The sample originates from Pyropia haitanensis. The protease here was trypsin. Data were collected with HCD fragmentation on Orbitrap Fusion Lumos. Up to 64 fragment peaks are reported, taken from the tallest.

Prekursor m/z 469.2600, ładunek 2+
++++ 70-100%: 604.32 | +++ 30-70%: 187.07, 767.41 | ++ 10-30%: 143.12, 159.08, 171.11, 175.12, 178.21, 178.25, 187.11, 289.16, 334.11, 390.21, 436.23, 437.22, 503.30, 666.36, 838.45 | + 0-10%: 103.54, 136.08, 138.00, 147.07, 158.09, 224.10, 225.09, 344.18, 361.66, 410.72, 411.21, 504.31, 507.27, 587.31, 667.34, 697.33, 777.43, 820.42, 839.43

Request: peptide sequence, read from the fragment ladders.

Precursor m/z 469.2600, charge 2+, neutral mass 936.505 Da.

y fragments, read from the C-terminus, starting with one water and one proton (19.018):
y1 175.12: +156.10 = R
y3 390.21: +215.09 = maybe N + T, or Q + S; order not shown
y4 503.30: +113.09 = L/I
y5 666.36: +163.06 = Y
y6 767.41: +101.05 = T
y7 838.45: +71.04 = A
MH+ minus the last y ion: 99.06 = V

Result: VATYL<gap 215.09>R, incomplete where a mass is shown. L stands for leucine or isoleucine, which have the same mass.

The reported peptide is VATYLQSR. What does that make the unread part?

215.09: QS, 215.091 by calculation
Its calculated mass is 936.503 Da, and the precursor gives 936.505.

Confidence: almost certain
Peak assignments: 175.12 = y1, 390.21 = y3, 503.30 = y4, 666.36 = y5, 767.41 = y6, 838.45 = y7, 171.11 = b2, 158.09 = y1-NH3, 820.42 = y7-H2O, 410.72 = y7-H2O^2+, 411.21 = y7-NH3^2+, 143.12 = a2, 136.08 = Y immonium